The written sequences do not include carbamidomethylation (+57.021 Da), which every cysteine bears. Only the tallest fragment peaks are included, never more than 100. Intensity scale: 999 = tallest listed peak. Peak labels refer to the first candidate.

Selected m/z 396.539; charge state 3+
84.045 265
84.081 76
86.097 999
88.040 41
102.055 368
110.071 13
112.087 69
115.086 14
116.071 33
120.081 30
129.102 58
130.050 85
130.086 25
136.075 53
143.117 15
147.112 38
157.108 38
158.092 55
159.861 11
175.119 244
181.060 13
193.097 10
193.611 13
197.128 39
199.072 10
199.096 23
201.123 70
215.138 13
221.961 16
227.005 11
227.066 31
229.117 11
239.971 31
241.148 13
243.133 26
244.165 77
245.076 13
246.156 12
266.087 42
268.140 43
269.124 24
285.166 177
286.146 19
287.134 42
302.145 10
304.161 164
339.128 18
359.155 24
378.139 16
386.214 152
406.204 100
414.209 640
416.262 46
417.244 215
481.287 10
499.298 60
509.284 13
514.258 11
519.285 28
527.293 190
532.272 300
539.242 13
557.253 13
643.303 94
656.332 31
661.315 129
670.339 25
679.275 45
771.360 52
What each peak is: 175.119 y1 +R, 304.161 y2 +E, 417.244 y3 +L, 532.272 y4 +D, 661.315 y5 +E, 285.166 b2 +RQ, 414.209 b3 +E, 527.293 b4 +L, 656.332 b5 +E, 771.360 b6 +D, 157.108 y1-H2O, 158.092 y1-NH3, 287.134 y2-NH3, 514.258 y4-H2O, 643.303 y5-H2O, 268.140 b2-NH3, 199.096 b3-NH3²⁺, 509.284 b4-H2O, 386.214 a3, 499.298 a4, 201.123 internal DL-CO, 215.138 internal EL-CO, 227.066 internal ED-H2O, 229.117 internal DL, 243.133 internal EL, 245.076 internal ED, 84.045 immonium E-H2O, 86.097 immonium L/I, 88.040 immonium D, 102.055 immonium E, 112.087 immonium R-NH3
Interpretation: RQELEDLER - firm
Theoretical neutral mass: 1186.5942 Da
Explained intensity: 80%
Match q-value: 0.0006
Protein: Dickkopf-related protein 3 (DKK3, Q9UBP4)
Residues: 318-326
Taxon: Homo sapiens
Neutral mass: 1186.595 Da
Order not shown by the fragments: R1-Q2

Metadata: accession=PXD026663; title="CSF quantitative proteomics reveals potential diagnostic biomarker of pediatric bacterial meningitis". Sample: Homo sapiens. The sample: material: cerebrospinal fluid. Cleavage enzyme: trypsin. Instrument: Q Exactive. Where isotope peaks gave a fragment's charge, it was converted to its singly charged m/z.